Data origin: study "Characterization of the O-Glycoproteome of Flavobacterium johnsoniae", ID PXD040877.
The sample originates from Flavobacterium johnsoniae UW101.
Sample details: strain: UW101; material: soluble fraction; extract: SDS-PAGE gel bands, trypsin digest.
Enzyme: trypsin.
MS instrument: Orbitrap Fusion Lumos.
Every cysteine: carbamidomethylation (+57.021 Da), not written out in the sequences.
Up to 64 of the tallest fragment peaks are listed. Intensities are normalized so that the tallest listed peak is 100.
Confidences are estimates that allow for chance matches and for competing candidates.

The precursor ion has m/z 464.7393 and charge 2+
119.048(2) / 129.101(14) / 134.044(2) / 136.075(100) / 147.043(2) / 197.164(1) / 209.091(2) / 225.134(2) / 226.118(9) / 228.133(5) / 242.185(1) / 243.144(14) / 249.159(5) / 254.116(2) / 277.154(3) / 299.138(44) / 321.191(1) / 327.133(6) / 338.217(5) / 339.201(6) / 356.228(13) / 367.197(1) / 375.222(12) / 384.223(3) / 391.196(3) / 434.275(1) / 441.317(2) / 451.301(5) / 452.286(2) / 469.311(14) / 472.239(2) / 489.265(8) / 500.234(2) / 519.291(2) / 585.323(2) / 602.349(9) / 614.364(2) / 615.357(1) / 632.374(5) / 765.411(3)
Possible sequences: {"YYINKLD": "99%"}
PTMs: none; Molecular formula: C44H65N9O13; Calculated monoisotopic mass: 927.4702 Da; Precursor error: -6.6 ppm; Matched intensity: 78%; Backbone bonds with an ion: 5 of 6; Protein's organism: Flavobacterium johnsoniae; Precursor neutral mass: 927.464 Da; Stretches of unproven order: K5-L6
Identified fragments: {"134.044": "y(1)", "136.075": "immonium Y", "228.133": "internal-IN", "242.185": "internal-KL", "243.144": "internal-NK", "249.159": "internal-YI-CO", "277.154": "internal-YI", "299.138": "a(2)", "327.133": "b(2)", "356.228": "internal-INK", "375.222": "y(3)", "391.196": "internal-YIN", "469.311": "internal-INKL", "472.239": "y(4)-NH3", "489.265": "y(4)", "519.291": "internal-YINK", "585.323": "y(5)-NH3", "602.349": "y(5)", "765.411": "y(6)"}